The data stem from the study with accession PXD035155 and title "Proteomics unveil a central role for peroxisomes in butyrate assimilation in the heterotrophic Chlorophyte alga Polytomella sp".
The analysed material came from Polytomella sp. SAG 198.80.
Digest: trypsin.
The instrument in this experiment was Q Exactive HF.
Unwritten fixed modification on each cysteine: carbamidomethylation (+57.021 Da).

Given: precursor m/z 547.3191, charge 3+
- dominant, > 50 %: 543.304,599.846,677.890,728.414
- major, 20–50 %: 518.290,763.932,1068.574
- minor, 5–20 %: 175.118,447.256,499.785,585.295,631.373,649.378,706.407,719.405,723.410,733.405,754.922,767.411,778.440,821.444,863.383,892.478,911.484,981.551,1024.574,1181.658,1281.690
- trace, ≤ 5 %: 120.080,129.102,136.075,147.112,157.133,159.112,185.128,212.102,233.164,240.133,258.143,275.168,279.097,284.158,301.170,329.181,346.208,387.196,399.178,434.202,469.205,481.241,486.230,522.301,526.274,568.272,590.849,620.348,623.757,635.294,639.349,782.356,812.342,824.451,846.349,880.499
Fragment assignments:
y1 +R 175.118
y3 +PD 387.196
y8++ 499.785
y10++ +LS 599.846
y11++ +V 649.378
y12++ +G 677.890
y13++ +T 728.414
y14++ +A 763.932
b2 +IA 185.128
y4-NH3 526.274
y5-NH3 639.349
y6-NH3 767.411
y7-NH3 880.499
y8-NH3 981.551
y9-NH3 1068.574
y10-NH3 1181.658
y13-H2O++ 719.405
y14-H2O++ 754.922
a2 157.133
internal TGV-H2O 240.133
internal TGV 258.143
internal ATGV 329.181
Peptide candidates:
1) IATGVLSTIQIRPDR [99%]
Modified residues: none; Chemical formula: C71H126N22O22; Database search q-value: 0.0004; Measured neutral mass: 1638.935 Da; Residues the ladder does not order: L6-S7, T8-R12, P13-D14
Probably co-isolated: NNKEVYDFLATAGAK (3+), giving y1 147.112, y3 275.168, y4 346.208, y5 447.256, b4 486.230, y6 518.290, b5 585.295, y7 631.373, y8 778.440, b7 863.383